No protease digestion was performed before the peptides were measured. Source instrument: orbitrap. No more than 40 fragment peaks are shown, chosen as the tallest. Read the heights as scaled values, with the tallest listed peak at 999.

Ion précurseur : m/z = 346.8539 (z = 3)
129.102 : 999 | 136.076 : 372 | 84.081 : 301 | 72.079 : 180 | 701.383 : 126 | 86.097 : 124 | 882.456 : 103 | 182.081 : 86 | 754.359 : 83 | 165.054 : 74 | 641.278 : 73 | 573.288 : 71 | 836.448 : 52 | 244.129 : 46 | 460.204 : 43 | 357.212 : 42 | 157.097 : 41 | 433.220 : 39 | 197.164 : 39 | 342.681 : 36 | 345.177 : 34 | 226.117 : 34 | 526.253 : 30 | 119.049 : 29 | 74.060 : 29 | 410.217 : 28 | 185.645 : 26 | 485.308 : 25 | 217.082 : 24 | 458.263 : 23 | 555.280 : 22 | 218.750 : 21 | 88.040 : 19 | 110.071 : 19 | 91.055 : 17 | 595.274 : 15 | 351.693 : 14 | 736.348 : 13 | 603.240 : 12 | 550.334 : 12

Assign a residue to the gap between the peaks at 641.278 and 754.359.
The observed gap, 113.081, agrees with the residue mass of leucine or isoleucine (L/I), 113.084.

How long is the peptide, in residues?
9 residues in total.

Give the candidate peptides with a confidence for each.
GVKIDKTDY
P(correct): 0.99

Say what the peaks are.
V immonium at 72.079 | T immonium at 74.060 | K-NH3 immonium at 84.081 | L/I immonium at 86.097 | D immonium at 88.040 | a2 at 129.102 | Y immonium at 136.076 | b2 at 157.097 | y1 at 182.081 | TD internal at 217.082 | DK internal at 244.129 | DKT internal at 345.177 | KID internal at 357.212 | y7-NH3++ at 433.220 | IDKT internal at 458.263 | DKTD internal at 460.204 | KIDK internal at 485.308 | y4 at 526.253 | y5 at 641.278 | y6-H2O at 736.348 | y6 at 754.359 | y7 at 882.456